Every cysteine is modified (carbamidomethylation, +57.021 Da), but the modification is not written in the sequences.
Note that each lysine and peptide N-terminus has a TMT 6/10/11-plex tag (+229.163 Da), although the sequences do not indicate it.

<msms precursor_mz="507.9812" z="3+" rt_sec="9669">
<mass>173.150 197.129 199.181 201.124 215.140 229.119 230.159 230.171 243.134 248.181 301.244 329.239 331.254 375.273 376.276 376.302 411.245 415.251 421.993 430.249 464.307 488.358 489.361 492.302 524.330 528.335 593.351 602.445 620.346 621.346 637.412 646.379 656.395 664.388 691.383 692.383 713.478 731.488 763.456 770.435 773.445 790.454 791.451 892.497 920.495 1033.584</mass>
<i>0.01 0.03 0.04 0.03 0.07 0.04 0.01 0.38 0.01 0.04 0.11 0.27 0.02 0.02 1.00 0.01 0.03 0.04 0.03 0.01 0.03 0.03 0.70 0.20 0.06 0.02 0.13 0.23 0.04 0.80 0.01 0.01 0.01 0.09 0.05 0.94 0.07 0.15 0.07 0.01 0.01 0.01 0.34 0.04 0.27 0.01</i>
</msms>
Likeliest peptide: VYEAVELLK 99%
Chemical formula: C66[13C]8H122N12[15N]2O19; Monoisotopic mass: 1520.9220 Da; Share of listed intensity explained: 92%; Bond coverage: 8 of 8; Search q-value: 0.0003; Protein match: Gem-associated protein 5 (GEMIN5, Q8TEQ6); Taxon: Homo sapiens; Order taken from the database: none
What each peak is: y1 at 376.28, b4 at 692.38, b3 at 621.35, y2 at 489.36, tag ion at 230.17, b5 at 791.45, b6 at 920.50, b1 at 329.24, y3 at 602.45, b2 at 492.30, y4 at 731.49, a3 at 593.35, a1 at 301.24, a4 at 664.39, a5 at 763.46, internal EL-CO at 215.14, y4-H2O at 713.48, a6 at 892.50, internal VE at 229.12, a2 at 464.31, internal VE-CO at 201.12, b7 at 1033.58, internal EL at 243.13, b5-H2O at 773.45

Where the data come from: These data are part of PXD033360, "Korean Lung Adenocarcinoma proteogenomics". Source organism: Homo sapiens. Sample details: material: lung tissue; clinical group: never-smoker lung adenocarcinoma without EGFR or ALK alteration; extract: tryptic peptides, high-pH reversed-phase fraction, global proteome; fraction: 5. Proteins were subjected to digestion with trypsin. Peptides were fragmented with HCD and the spectra were recorded on Q Exactive.